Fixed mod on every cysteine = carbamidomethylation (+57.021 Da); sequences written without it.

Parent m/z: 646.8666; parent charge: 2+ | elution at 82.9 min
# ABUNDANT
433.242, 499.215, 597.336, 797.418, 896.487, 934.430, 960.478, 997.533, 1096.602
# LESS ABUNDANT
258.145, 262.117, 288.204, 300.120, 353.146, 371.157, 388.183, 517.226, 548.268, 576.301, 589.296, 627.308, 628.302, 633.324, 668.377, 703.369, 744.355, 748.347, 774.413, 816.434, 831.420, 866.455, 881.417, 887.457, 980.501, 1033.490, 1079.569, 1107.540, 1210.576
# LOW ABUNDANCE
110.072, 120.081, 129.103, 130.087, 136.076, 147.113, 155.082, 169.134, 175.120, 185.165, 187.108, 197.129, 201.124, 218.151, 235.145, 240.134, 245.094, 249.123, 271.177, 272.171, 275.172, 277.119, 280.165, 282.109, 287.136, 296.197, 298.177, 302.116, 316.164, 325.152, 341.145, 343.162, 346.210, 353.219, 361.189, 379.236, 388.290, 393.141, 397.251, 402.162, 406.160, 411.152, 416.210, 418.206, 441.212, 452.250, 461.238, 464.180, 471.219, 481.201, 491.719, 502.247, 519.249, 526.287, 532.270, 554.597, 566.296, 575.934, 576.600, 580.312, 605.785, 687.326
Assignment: VPVTVEAPPDLR (confident, 99%)
Modifications: none
Molecular formula: C58H97N15O18
Calculated mass: 1291.7136 Da
Intensity explained: 37%
Bonds covered: 8 of 11
Neutral mass: 1291.719 Da
Interpreted peaks:
| m/z | ion |
|---|---|
| 175.120 | y1 +R |
| 288.204 | y2 +L |
| 597.336 | y5 +PPD |
| 668.377 | y6 +A |
| 797.418 | y7 +E |
| 896.487 | y8 +V |
| 997.533 | y9 +T |
| 1096.602 | y10 +V |
| 197.129 | b2 +VP |
| 296.197 | b3 +V |
| 271.177 | y2-NH3 |
| 580.312 | y5-NH3 |
| 980.501 | y9-NH3 |
| 1079.569 | y10-NH3 |
| 379.236 | b4-H2O |
| 169.134 | a2 |
| 280.165 | int(PVT-H2O) |
| 298.177 | int(PVT) |
| 526.287 | int(PVTVE) |
Looks chimeric with: FNVWDTAGQEK [z=2] - y1 147.113, b2 262.117, b3 361.189, y4 461.238, y5 532.270, y6 633.324, y7 748.347, y8 934.430, y9 1033.490

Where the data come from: Species in the dataset: Homo sapiens and Toxoplasma gondii RH. Recorded for this sample: strain: RH AP2XII-1 mAID / AP2XI-2 mAID; material: infected human foreskin fibroblast cells; genotype: AP2XII-1 and AP2XI-2 conditional double knockdown (auxin-inducible degron); treatment: indole-3-acetic acid (AP2 depletion); time: 48 h; medium: DMEM with 10% fetal bovine serum. For digestion, trypsin was used. MS instrument: Q Exactive HF.